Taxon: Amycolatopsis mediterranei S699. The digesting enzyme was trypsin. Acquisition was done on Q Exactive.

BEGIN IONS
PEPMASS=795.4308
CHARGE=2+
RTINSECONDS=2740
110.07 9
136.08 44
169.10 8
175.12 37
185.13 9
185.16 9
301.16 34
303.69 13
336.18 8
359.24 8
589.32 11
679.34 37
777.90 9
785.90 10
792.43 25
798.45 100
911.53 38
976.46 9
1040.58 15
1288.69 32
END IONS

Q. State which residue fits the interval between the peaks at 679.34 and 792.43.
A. Gap of 113.09 observed, consistent with residue mass 113.08 for leucine or isoleucine (L/I).

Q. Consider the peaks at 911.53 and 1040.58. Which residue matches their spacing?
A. A difference of 129.05 is observed; it matches glutamate (E), residue mass 129.04.

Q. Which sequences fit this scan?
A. ALLDHELPGVADAIR
Est. probability: 90%
Alternative assignments: none

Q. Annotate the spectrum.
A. y8+ at 798.45 | y9+ at 911.53 | b6+ at 679.34 | y1+ at 175.12 | b7+ at 792.43 | y10+ at 1040.58 | y11++ at 589.32 | H immonium at 110.07 | b2+ at 185.13 | y3+ at 359.24

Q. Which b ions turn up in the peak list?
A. b2, b6 and b7.

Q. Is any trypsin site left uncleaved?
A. No site was missed.